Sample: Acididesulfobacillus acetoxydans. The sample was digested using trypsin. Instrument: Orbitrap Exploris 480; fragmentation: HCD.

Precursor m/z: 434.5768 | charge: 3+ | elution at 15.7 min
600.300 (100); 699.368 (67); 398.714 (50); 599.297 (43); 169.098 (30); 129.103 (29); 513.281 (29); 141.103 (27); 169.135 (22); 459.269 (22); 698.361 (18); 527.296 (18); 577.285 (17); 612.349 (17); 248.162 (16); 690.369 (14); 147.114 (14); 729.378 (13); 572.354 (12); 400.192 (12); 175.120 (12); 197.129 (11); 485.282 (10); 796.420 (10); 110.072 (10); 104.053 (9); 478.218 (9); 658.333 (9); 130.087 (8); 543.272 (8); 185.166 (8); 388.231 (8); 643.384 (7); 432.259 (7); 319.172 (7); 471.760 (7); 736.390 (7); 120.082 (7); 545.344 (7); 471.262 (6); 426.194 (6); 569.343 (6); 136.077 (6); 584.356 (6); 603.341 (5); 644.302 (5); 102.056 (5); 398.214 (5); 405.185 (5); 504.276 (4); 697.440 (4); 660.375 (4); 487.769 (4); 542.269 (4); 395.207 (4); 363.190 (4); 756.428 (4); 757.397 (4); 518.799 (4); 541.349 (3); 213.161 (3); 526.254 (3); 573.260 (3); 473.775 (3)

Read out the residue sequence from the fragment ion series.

For precursor m/z 434.5768 and charge 3+: neutral mass 1300.709 Da.

Starting from water plus a proton (19.018), the y series reads from the C-terminus:
y1 147.114: +128.096 = K
y2 248.162: +101.048 = T
y3 363.190: +115.028 = D
y4 478.218: +115.028 = D
y5 577.285: +99.067 = V
y6 690.369: +113.084 = L/I
From the last y ion to the intact peptide (MH+): 611.35 = an unresolved gap

Here is the b series, read from the N-terminus and starting from a proton (1.007):
b? 400.192: +399.185 = an unresolved gap
b? 513.281: +113.089 = L/I
b? 612.349: +99.068 = V

Result: [gap 399.185]LVLVDDTK, incomplete where a mass is shown. L = Leu or Ile.

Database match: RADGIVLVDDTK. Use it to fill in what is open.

Gap 399.185 -> RADG (399.187)
Whole peptide: calculated 1300.699 Da, measured 1300.709.

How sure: 0.99
Fragment matches: y1+ +K 147.114; y2+ +T 248.162; y3+ +D 363.190; y4+ +D 478.218; y5+ +V 577.285; y6+ +L 690.369; b4+ 400.192; b5+ +I 513.281; b6+ +V 612.349; y1-H2O+ 129.103; y1-NH3+ 130.087; y9-NH3++ 471.760; a5+ 485.282; a6+ 584.356